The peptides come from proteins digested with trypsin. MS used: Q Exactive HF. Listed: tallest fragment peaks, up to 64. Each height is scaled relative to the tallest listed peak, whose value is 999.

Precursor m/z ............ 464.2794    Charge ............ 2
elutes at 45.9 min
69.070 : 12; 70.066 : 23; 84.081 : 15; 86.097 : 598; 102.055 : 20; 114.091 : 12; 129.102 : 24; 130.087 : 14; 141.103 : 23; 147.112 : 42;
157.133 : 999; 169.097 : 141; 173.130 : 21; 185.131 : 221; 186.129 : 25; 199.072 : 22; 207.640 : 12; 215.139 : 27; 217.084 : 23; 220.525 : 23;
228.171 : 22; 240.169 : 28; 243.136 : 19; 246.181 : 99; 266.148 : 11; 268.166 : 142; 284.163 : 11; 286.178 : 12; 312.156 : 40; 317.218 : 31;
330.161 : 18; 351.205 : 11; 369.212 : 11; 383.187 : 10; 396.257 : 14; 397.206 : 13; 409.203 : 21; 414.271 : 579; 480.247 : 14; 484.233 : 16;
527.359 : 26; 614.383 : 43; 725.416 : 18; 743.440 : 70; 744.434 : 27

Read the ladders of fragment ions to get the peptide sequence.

Precursor m/z = 464.2794, charge = 2+, neutral mass = 926.544 Da.

Series: y; read from: C-terminus; start: water plus a proton (19.018):
y1 147.112: +128.094 = K
y2 246.181: +99.069 = V
y3 317.218: +71.037 = A
y4 414.271: +97.053 = P
y5 527.359: +113.088 = L/I
y6 614.383: +87.024 = S
y7 743.440: +129.057 = E
Going from the last y ion to the whole peptide (MH+): 184.11 = a gap, perhaps A + L/I

What the steps support is [gap 184.11]ESLPAVK; they leave the rest open. Any L could be I.

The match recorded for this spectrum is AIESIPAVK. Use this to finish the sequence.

The gap of 184.11 is AI, calculated 184.121.
Peptide mass: 926.544 Da (calculated).

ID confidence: very strong, 99%
Peak assignments:
  70.066 imm P
  84.081 imm K-NH3
  86.097 imm L/I
  102.055 imm E
  129.102 y1-H2O
  130.087 y1-NH3
  141.103 internal PA-CO
  147.112 y1
  157.133 a2
  169.097 internal PA
  185.131 b2
  199.072 internal ES-H2O
  207.640 y4++
  215.139 internal IE-CO
  217.084 internal ES
  228.171 y2-H2O
  243.136 internal IE
  246.181 y2
  268.166 internal PAV
  286.178 a3
  317.218 y3
  369.212 internal SIPA
  383.187 b4-H2O
  414.271 y4
  527.359 y5
  614.383 y6
  725.416 y7-H2O
  743.440 y7